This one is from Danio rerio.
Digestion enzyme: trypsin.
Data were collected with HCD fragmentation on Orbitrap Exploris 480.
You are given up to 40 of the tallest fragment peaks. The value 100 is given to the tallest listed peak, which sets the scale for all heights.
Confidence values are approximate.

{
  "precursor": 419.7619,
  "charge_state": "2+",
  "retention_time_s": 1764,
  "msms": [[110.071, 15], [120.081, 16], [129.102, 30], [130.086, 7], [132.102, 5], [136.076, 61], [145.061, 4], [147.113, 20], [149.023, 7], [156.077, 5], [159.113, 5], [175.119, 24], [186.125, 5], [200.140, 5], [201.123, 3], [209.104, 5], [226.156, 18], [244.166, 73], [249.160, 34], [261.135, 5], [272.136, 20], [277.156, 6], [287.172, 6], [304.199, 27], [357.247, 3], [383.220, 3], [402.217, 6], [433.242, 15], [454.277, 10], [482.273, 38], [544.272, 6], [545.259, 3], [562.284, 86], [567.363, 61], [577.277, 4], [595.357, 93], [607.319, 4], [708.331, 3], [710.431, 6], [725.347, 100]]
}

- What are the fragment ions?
  147.113 = y1 +K; 244.166 = y2 +P; 357.247 = y3 +L; 272.136 = b2 +RD; 482.273 = b4 +PL; 595.357 = b5 +L; 129.102 = y1-H2O; 130.086 = y1-NH3; 226.156 = y2-H2O; 454.277 = a4; 567.363 = a5

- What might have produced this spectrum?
  RDPLLPK
Match confidence: 95%

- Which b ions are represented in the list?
  b2, b4 and b5.

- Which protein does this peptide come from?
  4-hydroxyphenylpyruvate dioxygenase (hpd, Q6TGZ5), residues 167 to 173 (not unique: other genes encoding it, 1).

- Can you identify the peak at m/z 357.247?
  m/z 357.247 is assigned as y3, that is, the last 3 residues (LPK), charge 1+.